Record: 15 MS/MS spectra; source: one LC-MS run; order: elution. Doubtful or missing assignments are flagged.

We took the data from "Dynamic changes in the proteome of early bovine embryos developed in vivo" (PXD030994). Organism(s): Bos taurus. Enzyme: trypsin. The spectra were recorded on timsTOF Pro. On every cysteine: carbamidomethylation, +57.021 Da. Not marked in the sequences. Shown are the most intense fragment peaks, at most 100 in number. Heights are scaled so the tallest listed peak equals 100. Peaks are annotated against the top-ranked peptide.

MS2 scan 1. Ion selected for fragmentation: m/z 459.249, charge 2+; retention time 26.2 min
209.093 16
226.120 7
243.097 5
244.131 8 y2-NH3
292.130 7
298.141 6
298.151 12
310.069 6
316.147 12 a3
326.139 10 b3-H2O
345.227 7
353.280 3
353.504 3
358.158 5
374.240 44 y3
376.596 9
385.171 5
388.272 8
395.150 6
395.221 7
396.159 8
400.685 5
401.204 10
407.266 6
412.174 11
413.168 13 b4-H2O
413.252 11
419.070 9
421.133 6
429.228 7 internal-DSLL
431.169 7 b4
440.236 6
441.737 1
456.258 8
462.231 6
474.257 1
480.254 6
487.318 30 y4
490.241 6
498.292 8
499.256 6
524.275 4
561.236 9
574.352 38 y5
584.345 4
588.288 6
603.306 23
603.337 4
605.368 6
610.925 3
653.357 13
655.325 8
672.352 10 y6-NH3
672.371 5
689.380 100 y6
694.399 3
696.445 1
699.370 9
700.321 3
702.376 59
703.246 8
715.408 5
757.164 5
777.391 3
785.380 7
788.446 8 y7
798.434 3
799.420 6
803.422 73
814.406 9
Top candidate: EVDSLLNK
Estimated probability: 99%
Runners-up: none found

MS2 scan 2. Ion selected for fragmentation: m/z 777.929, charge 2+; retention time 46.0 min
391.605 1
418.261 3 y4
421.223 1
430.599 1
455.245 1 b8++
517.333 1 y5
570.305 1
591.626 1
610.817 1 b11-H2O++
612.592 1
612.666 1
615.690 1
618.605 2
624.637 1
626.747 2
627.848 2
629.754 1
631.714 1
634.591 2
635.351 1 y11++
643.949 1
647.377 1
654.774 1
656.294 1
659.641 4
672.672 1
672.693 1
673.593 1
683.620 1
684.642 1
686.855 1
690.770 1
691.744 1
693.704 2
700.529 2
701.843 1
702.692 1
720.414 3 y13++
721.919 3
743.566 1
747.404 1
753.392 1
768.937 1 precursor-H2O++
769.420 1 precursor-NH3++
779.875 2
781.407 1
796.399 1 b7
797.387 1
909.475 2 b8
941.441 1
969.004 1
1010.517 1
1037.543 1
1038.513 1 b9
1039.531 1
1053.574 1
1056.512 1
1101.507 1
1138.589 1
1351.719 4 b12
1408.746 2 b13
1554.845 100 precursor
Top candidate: DVAPRQEIEVTLGK
Estimated probability: 90%
Runners-up: none found

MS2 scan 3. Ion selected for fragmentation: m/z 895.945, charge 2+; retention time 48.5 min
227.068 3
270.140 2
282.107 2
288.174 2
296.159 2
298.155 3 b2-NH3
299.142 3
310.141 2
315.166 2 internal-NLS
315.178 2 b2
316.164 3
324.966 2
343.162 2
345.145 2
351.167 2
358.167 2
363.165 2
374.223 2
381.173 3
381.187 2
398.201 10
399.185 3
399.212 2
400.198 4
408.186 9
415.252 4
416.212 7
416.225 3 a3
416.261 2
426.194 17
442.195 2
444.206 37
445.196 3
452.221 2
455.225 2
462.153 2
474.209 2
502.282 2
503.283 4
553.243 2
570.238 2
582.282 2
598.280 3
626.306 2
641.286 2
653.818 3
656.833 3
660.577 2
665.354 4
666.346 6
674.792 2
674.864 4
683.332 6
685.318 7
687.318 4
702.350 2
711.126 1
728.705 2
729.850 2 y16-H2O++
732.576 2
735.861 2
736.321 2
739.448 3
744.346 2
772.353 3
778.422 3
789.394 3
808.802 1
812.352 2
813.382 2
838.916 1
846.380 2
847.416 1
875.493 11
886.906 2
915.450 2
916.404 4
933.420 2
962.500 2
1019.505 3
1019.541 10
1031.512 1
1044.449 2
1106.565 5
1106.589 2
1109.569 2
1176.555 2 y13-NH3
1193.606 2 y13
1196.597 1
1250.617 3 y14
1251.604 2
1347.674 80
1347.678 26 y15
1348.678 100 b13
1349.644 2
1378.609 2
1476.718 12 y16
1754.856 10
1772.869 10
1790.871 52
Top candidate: WKEPGPGGPQNLSGPGGR
Estimated probability: 90%
Runners-up: none found

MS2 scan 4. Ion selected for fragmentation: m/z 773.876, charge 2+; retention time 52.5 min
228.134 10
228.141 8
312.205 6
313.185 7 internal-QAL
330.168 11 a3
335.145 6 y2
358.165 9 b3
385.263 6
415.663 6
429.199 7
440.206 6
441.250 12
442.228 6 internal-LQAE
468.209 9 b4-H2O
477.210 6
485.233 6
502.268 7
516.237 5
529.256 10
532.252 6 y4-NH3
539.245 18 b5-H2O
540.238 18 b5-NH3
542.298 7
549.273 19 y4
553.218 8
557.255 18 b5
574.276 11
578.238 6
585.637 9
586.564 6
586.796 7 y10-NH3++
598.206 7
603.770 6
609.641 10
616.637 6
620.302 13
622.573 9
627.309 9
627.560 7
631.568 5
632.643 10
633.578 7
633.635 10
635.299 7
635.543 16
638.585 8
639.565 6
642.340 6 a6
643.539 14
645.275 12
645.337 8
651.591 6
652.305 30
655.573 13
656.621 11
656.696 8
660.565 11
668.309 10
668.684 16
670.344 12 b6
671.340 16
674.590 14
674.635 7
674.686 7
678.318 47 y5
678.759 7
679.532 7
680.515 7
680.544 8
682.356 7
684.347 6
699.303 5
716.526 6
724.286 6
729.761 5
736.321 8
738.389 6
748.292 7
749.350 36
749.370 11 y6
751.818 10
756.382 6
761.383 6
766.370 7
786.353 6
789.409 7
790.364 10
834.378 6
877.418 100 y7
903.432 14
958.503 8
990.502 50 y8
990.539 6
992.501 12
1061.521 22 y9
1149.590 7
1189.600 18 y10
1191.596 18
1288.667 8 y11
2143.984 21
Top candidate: EEVQALQAELTCR
Estimated probability: 99%
Runners-up: none found

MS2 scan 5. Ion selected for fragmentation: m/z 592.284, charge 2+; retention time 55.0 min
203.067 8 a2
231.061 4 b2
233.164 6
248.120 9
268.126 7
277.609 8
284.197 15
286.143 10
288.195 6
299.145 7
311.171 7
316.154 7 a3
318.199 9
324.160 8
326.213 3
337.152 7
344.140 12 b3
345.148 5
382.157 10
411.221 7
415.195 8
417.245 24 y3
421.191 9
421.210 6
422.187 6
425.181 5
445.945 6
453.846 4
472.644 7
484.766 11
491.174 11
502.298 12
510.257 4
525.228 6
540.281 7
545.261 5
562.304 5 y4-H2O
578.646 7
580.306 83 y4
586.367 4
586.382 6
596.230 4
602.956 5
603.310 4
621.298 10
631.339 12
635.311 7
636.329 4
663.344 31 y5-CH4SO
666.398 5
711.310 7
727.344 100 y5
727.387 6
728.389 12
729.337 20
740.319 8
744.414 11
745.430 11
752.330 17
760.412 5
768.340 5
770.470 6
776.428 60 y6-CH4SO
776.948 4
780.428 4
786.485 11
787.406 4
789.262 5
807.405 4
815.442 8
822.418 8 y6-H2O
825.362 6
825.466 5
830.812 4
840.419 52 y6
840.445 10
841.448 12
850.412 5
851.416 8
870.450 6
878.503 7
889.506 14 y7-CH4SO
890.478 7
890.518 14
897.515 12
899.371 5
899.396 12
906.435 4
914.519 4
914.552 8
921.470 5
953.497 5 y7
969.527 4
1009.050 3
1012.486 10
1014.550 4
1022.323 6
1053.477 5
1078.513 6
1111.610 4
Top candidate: DDIIM[Oxidation]YEIR
Estimated probability: 99%
Runners-up: none found

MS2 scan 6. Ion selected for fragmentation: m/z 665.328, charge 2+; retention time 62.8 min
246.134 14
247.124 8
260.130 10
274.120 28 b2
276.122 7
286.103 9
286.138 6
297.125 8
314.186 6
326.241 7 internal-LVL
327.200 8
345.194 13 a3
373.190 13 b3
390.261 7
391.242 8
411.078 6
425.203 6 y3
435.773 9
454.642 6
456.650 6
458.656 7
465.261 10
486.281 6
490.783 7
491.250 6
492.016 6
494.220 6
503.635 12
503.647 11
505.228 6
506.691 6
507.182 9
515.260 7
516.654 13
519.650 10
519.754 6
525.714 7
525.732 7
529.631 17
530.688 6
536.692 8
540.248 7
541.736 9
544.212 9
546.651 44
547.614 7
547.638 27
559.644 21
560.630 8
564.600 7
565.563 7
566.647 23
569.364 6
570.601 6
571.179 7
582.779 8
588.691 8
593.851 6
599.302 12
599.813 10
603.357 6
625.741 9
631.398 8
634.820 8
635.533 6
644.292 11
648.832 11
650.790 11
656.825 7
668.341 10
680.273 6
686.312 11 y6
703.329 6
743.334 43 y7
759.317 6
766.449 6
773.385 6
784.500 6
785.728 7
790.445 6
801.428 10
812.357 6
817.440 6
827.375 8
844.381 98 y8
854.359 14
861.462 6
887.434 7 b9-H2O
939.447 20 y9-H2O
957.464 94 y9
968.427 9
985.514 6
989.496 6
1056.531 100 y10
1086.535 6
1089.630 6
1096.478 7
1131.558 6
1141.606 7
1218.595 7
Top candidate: CLVLTGFGGYDK
Estimated probability: 99%
Runners-up: none found

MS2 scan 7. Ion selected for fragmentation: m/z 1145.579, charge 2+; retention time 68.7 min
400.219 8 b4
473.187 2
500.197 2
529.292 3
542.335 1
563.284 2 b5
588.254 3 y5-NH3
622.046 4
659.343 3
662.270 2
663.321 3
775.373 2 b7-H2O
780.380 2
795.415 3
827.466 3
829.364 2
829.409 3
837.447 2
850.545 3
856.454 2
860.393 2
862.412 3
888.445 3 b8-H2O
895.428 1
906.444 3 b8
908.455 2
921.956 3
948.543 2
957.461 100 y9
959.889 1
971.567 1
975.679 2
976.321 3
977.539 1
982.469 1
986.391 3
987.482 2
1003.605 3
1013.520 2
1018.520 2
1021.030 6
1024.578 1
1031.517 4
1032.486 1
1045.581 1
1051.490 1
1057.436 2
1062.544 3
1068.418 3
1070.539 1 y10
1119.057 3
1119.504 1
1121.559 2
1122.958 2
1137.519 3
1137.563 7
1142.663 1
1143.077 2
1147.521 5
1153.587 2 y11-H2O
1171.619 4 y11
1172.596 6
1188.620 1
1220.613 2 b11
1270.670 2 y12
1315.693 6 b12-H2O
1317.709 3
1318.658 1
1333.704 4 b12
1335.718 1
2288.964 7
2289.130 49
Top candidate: TQGLYETINVTIPPGTQSDQK
Estimated probability: 90%
Runners-up: none found

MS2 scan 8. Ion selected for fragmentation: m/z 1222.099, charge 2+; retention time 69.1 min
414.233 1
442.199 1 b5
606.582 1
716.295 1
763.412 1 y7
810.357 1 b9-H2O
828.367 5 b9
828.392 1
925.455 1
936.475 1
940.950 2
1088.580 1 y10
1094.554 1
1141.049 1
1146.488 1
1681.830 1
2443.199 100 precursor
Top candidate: GPSEASVEAPLETSPEVTVEISSK
Estimated probability: 60%
Runners-up: none of these 40%

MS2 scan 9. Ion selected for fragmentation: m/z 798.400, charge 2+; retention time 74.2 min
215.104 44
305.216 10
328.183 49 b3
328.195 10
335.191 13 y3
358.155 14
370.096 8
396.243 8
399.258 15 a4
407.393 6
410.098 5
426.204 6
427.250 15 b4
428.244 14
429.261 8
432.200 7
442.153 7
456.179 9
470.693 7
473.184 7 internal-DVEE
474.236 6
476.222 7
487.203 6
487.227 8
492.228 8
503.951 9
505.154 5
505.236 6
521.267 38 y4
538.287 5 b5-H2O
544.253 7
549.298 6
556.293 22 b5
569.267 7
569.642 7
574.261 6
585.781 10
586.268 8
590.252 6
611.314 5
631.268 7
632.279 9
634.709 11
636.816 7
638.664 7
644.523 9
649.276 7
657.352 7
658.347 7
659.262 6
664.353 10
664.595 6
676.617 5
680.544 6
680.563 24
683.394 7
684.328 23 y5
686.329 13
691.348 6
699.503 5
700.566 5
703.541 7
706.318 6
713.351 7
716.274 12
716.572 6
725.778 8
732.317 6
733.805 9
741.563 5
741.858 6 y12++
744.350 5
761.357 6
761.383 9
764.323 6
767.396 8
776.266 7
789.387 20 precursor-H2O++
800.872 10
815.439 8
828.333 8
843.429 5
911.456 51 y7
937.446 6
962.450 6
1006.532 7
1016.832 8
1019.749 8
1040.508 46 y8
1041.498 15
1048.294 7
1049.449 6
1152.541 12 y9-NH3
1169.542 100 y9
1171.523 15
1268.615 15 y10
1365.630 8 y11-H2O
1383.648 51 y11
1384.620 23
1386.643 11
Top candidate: LVDVEELNYWTSK
Estimated probability: 99%
Runners-up: none found

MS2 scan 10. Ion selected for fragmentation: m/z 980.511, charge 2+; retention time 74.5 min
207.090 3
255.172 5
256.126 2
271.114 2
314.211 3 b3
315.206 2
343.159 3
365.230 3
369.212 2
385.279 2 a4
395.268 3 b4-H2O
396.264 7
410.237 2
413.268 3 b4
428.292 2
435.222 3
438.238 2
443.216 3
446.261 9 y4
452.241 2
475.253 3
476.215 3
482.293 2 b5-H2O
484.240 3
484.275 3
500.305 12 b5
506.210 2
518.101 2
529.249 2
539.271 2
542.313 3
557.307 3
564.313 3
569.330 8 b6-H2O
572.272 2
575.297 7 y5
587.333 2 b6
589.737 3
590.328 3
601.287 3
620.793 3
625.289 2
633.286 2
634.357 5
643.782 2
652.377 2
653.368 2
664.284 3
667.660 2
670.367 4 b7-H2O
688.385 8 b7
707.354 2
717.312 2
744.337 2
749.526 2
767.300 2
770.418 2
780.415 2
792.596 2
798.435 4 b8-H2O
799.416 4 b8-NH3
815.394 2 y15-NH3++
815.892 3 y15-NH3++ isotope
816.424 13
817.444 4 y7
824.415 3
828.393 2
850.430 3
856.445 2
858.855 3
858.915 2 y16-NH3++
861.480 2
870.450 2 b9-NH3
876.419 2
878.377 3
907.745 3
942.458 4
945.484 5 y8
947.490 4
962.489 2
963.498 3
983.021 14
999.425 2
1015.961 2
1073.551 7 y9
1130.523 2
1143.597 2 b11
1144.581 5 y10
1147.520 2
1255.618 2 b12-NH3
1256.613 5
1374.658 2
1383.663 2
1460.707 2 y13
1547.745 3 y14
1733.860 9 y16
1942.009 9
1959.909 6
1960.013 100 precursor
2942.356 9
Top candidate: ILSVSSTQAQQELEDLAK
Estimated probability: 99%
Runners-up: none found

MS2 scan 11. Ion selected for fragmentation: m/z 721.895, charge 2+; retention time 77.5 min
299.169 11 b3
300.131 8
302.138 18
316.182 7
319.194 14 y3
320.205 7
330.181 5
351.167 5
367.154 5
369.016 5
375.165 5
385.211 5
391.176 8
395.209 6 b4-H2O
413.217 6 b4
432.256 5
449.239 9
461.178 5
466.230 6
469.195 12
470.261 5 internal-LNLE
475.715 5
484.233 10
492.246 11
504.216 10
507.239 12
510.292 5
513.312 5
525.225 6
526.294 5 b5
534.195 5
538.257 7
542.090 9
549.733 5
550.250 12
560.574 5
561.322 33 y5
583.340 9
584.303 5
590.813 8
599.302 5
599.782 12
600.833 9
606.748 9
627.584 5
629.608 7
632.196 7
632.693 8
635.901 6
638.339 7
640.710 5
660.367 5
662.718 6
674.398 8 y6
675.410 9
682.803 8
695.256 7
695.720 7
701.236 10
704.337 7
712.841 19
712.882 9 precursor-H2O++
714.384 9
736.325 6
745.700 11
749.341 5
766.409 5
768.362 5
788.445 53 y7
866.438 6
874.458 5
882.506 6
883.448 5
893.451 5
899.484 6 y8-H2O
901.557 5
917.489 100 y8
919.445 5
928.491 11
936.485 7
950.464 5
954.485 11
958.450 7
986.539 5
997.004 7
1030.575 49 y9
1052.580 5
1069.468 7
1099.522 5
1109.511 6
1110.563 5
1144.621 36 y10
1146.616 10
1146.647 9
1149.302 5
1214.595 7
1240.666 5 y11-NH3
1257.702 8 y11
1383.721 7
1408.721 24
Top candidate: ANLNLENLLEATK
Estimated probability: 99%
Runners-up: none found

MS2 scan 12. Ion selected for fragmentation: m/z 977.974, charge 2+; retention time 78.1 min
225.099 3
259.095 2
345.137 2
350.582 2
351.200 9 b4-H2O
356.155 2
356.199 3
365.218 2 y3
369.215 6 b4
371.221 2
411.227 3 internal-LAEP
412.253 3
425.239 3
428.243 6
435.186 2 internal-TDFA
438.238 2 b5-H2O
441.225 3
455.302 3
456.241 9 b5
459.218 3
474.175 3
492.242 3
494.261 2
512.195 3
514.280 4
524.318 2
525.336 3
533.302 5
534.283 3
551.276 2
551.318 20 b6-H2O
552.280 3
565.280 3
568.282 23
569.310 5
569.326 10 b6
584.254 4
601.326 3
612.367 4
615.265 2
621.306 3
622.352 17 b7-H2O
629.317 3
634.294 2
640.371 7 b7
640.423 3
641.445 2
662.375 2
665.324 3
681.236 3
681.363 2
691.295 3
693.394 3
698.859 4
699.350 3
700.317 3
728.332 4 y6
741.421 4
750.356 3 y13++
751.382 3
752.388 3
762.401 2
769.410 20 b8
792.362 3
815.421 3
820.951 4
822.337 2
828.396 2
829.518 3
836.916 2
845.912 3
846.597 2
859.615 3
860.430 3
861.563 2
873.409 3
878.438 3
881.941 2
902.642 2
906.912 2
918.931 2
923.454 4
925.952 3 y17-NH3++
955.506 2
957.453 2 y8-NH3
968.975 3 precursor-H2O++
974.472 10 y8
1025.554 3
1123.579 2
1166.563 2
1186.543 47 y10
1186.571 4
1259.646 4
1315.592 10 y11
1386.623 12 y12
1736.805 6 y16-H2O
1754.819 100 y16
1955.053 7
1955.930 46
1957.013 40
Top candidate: SLPASLAEPDFVM[Oxidation]TDFAK
Estimated probability: 99%
Runners-up: none found

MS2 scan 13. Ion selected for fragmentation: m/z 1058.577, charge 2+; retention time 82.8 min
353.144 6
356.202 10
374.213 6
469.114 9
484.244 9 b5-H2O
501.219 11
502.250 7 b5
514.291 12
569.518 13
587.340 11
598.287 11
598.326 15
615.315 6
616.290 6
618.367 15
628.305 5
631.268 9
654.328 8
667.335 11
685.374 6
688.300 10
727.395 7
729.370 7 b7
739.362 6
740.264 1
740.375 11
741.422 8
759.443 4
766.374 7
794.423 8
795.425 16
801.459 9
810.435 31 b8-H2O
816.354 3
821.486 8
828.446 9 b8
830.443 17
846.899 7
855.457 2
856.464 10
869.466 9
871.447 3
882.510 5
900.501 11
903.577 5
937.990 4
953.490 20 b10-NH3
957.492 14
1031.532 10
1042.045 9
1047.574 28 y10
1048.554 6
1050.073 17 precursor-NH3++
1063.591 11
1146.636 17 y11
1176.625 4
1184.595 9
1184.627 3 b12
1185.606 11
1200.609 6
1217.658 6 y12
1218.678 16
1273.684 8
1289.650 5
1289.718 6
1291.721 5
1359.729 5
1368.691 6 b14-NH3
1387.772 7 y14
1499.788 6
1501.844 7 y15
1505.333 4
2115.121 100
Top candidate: TIASELNVAAVDSNLTLAVSK
Estimated probability: 90%
Runners-up: none found

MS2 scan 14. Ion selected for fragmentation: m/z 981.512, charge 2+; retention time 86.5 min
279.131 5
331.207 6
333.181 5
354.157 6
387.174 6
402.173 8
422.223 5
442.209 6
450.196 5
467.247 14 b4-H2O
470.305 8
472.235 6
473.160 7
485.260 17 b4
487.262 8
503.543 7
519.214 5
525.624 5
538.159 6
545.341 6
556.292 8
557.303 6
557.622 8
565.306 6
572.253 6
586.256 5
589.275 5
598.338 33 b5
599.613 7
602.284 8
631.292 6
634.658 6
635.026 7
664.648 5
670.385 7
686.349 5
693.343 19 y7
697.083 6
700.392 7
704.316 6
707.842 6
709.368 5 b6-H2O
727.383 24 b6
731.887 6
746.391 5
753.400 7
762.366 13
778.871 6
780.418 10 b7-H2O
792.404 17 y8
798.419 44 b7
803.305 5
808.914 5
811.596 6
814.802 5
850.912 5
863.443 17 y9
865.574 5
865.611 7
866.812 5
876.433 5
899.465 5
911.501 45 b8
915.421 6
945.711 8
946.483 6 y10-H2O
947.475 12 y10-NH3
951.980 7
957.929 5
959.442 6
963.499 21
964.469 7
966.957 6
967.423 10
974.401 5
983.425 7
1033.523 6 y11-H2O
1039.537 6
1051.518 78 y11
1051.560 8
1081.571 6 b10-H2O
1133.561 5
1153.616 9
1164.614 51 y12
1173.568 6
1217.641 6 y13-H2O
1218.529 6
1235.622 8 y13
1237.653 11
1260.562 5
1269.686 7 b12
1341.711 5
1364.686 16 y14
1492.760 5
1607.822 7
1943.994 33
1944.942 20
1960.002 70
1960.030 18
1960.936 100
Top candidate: ELLELEALSTAVESTGTAK
Estimated probability: 90%
Runners-up: none found

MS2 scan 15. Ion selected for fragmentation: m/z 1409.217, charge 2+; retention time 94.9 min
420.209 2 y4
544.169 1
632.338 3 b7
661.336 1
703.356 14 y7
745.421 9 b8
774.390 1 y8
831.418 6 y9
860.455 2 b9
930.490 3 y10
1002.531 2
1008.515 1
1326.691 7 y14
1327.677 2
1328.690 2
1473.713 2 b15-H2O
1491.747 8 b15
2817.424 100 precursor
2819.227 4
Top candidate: FGSAVAVLDFNVDGVPDLAVGAPSVGSEK
Estimated probability: 90%
Runners-up: none found